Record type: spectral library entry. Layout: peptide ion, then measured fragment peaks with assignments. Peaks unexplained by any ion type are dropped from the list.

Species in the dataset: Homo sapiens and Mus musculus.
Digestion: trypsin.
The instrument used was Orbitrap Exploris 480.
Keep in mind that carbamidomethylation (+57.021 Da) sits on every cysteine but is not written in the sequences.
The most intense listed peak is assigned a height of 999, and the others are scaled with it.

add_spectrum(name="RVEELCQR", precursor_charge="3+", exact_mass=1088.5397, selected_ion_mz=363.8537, productMz=[133.043, 157.108, 158.092, 175.119, 228.181, 232.107, 256.176, 286.150, 289.096, 303.177, 357.224, 367.208, 368.188, 385.219, 446.181, 463.208, 486.266, 496.250, 514.261, 576.291, 599.351, 609.337, 627.345, 687.322, 705.332], intensity=[278, 87, 56, 322, 145, 32, 299, 209, 70, 371, 163, 106, 41, 499, 158, 999, 439, 75, 811, 134, 80, 25, 79, 36, 18], annotation=["imm C(cam)", "y1-H2O", "y1-NH3", "y1", "a2", "y3²⁺", "b2", "y2-NH3", "int(CQ)", "y2", "a3", "b3-H2O", "b3-NH3", "b3", "y3-NH3", "y3", "a4", "b4-H2O", "b4", "y4", "a5", "b5-H2O", "b5", "y5-H2O", "y5"])
Estimated probability: 99%

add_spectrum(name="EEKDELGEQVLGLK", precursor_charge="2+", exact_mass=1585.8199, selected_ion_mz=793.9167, productMz=[129.102, 130.086, 147.112, 228.133, 231.097, 260.196, 315.129, 317.218, 341.218, 369.177, 414.199, 430.302, 484.205, 502.213, 529.372, 613.243, 631.256, 657.430, 664.875, 726.329, 784.912, 843.490, 930.410, 956.576, 1040.452, 1058.466, 1067.611, 1085.617, 1139.529, 1182.643, 1183.623, 1200.645, 1309.621, 1328.747], intensity=[999, 100, 275, 81, 84, 94, 55, 282, 31, 56, 57, 267, 180, 69, 94, 74, 50, 73, 279, 50, 246, 466, 20, 240, 47, 32, 27, 224, 29, 25, 27, 294, 27, 42], annotation=["y1-H2O", "y1-NH3", "y1", "int(QV)", "a2", "y2", "int(GEQ)", "y3", "int(QVL)", "b3-H2O", "int(GEQV)", "y4", "b4-H2O", "b4", "y5", "b5-H2O", "b5", "y6", "y12²⁺", "b6-H2O", "precursor-H2O²⁺", "y8", "b8", "y9", "b9-H2O", "b9", "y10-H2O", "y10", "b10-H2O", "y11-H2O", "y11-NH3", "y11", "b12-H2O", "y12"])
Estimated probability: 99%

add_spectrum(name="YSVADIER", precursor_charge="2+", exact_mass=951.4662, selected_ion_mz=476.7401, productMz=[136.075, 158.092, 175.119, 223.107, 233.092, 251.102, 286.139, 287.135, 304.161, 332.160, 373.171, 400.219, 417.246, 515.246, 532.272, 586.283, 603.310, 702.378, 771.398, 789.409], intensity=[999, 54, 315, 247, 92, 114, 36, 41, 29, 41, 21, 21, 238, 14, 140, 16, 414, 315, 24, 386], annotation=["imm Y", "y1-NH3", "y1", "a2", "b2-H2O", "b2", "int(VAD)", "y2-NH3", "y2", "b3-H2O", "int(SVAD)", "y3-NH3", "y3", "y4-NH3", "y4", "y5-NH3", "y5", "y6", "y7-H2O", "y7"])
Estimated probability: 99%

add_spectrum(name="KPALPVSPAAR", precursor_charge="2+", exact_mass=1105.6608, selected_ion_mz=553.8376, productMz=[141.102, 158.092, 169.097, 175.119, 208.144, 209.128, 226.155, 279.181, 280.165, 282.181, 284.159, 297.192, 349.203, 382.281, 392.265, 397.219, 405.745, 410.276, 414.246, 484.251, 489.789, 501.278, 544.833, 600.346, 679.388, 680.374, 697.399, 810.482, 881.519, 978.572], intensity=[63, 17, 338, 102, 21, 43, 88, 119, 20, 185, 13, 52, 70, 54, 29, 39, 23, 153, 41, 23, 28, 61, 39, 42, 11, 37, 999, 170, 230, 346], annotation=["int(PA-CO)", "y1-NH3", "int(PA)", "y1", "b2-H2O", "b2-NH3", "b2", "b3-H2O", "b3-NH3", "int(PAL)", "int(PVS)", "b3", "y7²⁺", "a4", "b4-H2O", "y4-NH3", "y8²⁺", "b4", "y4", "y5-NH3", "y10²⁺", "y5", "precursor-H2O²⁺", "y6", "y7-H2O", "y7-NH3", "y7", "y8", "y9", "y10"])
Estimated probability: 99%